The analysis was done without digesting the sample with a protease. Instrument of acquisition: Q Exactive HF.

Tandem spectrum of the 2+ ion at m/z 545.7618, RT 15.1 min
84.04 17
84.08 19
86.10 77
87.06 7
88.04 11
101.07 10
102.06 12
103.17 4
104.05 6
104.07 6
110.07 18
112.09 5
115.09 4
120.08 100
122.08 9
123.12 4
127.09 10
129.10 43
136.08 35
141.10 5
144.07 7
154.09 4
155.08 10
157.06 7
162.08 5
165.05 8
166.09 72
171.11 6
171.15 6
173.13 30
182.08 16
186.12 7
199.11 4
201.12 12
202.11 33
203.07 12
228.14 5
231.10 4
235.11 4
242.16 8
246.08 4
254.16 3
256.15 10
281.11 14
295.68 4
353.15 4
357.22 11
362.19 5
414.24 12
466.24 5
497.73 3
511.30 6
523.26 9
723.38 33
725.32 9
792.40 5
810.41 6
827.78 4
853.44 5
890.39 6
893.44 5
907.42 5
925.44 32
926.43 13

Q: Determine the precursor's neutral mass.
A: A neutral mass of 1089.509 Da follows from (m/z − 1.00728) × 2.

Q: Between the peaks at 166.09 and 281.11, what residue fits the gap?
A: Gap 115.02: aspartate (D), residue mass 115.03.

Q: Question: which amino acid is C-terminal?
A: Phenylalanine, F.

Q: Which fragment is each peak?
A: 88.04 -> immonium D, 112.09 -> immonium R-NH3, 120.08 -> immonium F, 127.09 -> int(GP-CO), 155.08 -> int(GP), 166.09 -> y1+, 173.13 -> a2+, 201.12 -> b2+, 203.07 -> int(DS), 256.15 -> b5++, 281.11 -> y2+, 295.68 -> b6-H2O++, 357.22 -> b3+, 362.19 -> b7++, 414.24 -> b4+, 511.30 -> b5+, 723.38 -> b7+, 792.40 -> b8-H2O+, 810.41 -> b8+, 890.39 -> y8+, 907.42 -> b9-H2O+, 925.44 -> b9+

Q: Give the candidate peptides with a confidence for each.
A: TVRGPPDSDF
How sure: 99%

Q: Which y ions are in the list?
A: y1, y2 and y8.